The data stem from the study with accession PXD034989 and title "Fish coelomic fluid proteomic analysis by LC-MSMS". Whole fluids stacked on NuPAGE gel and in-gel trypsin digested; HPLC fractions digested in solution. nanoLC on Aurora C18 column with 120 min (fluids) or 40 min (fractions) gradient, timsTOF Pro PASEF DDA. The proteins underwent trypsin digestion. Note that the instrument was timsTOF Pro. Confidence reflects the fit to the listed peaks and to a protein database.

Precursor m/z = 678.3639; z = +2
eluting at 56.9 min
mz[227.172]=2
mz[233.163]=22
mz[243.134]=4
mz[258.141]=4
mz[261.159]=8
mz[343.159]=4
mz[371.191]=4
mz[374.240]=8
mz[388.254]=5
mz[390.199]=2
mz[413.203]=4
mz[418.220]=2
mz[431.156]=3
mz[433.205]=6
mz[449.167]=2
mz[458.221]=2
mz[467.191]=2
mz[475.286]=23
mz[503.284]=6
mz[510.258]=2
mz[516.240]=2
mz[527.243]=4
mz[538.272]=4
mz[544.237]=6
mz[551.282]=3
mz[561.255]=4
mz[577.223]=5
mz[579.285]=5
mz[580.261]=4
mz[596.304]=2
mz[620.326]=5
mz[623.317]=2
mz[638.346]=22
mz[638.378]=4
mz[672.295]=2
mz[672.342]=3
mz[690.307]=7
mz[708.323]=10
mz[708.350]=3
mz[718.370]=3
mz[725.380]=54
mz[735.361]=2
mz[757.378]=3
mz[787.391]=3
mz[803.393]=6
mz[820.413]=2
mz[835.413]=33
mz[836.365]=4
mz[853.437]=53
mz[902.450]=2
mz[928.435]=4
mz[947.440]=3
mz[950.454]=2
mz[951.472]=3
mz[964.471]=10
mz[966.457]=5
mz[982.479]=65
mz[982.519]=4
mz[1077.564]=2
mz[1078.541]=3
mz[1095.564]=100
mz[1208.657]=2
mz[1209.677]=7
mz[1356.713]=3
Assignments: [(388.25, "y3 +LQK"), (475.29, "y4 +S"), (638.35, "y5 +Y"), (725.38, "y6 +S"), (853.44, "y7 +Q"), (982.48, "y8 +E"), (1095.56, "y9 +L"), (1208.66, "y10 +I"), (261.16, "b2 +FI"), (374.24, "b3 +L"), (503.28, "b4 +E"), (718.37, "b6 +QS"), (258.14, "y2-NH3"), (708.35, "y6-NH3"), (418.22, "y7-H2O^2"), (964.47, "y8-H2O"), (1078.54, "y9-NH3"), (950.45, "b8-H2O"), (233.16, "a2"), (243.13, "int(LE)"), (371.19, "int(LEQ)"), (458.22, "int(LEQS)")]
ID: FILEQSYSLQK
Confidence: very strong, 99%
Calculated monoisotopic mass: 1354.7133 Da
Matched intensity: 68%
Bonds covered: 8 of 10
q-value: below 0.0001
Measured neutral mass: 1354.713 Da
Order taken from the database: L9-K11